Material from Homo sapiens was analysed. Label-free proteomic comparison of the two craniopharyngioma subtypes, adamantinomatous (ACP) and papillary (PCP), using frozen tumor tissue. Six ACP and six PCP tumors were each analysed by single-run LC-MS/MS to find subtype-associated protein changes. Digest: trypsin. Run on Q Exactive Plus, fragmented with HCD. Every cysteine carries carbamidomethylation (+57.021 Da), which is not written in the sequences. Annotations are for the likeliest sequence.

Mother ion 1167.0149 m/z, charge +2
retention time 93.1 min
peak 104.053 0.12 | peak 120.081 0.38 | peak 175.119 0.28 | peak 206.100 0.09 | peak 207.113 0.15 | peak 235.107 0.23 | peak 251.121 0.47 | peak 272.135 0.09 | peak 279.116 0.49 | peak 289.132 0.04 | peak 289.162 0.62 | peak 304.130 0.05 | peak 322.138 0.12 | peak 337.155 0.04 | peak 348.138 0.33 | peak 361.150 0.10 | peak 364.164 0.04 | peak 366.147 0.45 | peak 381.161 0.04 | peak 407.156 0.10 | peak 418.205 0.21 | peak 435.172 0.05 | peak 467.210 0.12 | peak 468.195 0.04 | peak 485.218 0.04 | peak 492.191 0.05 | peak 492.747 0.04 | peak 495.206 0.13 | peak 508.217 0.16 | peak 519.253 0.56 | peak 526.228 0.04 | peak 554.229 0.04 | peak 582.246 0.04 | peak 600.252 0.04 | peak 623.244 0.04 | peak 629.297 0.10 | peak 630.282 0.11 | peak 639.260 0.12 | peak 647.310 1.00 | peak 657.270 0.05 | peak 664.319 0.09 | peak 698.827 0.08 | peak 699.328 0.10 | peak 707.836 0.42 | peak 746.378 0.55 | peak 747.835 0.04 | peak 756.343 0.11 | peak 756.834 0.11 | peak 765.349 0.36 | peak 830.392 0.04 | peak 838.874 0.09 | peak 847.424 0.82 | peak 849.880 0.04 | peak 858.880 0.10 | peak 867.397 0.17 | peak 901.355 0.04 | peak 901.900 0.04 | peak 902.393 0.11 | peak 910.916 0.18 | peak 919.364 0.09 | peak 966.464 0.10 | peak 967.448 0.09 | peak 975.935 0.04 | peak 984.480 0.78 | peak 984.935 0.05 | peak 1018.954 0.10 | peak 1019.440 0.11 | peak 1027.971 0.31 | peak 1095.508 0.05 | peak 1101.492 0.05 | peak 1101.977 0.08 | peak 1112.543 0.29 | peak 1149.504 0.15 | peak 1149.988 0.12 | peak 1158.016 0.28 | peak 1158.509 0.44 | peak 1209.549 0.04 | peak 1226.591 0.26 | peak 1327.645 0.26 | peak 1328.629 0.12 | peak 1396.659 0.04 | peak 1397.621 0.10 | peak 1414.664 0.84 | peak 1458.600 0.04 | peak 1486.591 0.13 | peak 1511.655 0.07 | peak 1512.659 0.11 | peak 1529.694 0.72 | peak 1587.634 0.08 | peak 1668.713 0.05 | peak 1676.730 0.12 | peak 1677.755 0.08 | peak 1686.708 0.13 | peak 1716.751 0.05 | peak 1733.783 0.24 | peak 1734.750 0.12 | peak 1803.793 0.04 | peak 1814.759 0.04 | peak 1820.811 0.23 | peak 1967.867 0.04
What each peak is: 175.12 y1 +R, 289.16 y2 +N, 418.21 y3 +E, 519.25 y4 +T, 647.31 y5 +Q, 746.38 y6 +V, 847.42 y7 +T, 984.48 y8 +H, 1112.54 y9 +Q, 1226.59 y10 +N, 1327.65 y11 +T, 664.32 y11^2, 1414.66 y12 +S, 707.84 y12^2, 1529.69 y13 +D, 765.35 y13^2, 838.87 y14^2 +F, 1733.78 y15 +G, 867.40 y15^2, 1820.81 y16 +S, 910.92 y16^2, 1967.87 y17 +F, 1027.97 y18^2 +S, 1101.49 y19^2 +F, 279.12 b2 +MF, 366.15 b3 +S, 600.25 b5 +FS, 657.27 b6 +G, 919.36 b8 +FD, 1486.59 b13, 1587.63 b14 +T, 1686.71 b15 +V, 1814.76 b16 +Q, 272.14 y2-17, 629.30 y5-18, 630.28 y5-17, 830.39 y7-17, 966.46 y8-18, 967.45 y8-17, 1095.51 y9-17, 1209.55 y10-17, 1396.66 y12-18, 698.83 y12-18^2, 699.33 y12-17^2, 1512.66 y13-17, 756.34 y13-18^2, 756.83 y13-17^2, 1716.75 y15-17, 858.88 y15-17^2, 1803.79 y16-17, 901.90 y16-18^2, 902.39 y16-17^2, 975.94 y17-17^2, 1018.95 y18-18^2, 1019.44 y18-17^2, 348.14 b3-18, 495.21 b4-18, 639.26 b6-18, 901.36 b8-18, 1668.71 b15-18, 251.12 a2, 1458.60 a13, 1158.02 parent-18^2, 1158.51 parent-17^2, 207.11 internal-FS-28, 235.11 internal-FS, 304.13 internal-SFS-18, 322.14 internal-SFS, 407.16 internal-SGFD, 104.05 imm M, 120.08 imm F
Ranked matches: {"MFSFSGFDSTNQHTVQTENR": "99%"}
Elemental formula: C99H145N29O35S; Calculated monoisotopic mass: 2332.0179 Da; Error: -1.1 ppm; Explained intensity: 88%; Cleavages seen: 19 of 19; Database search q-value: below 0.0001; Taxon: Homo sapiens; Stretches of unproven order: none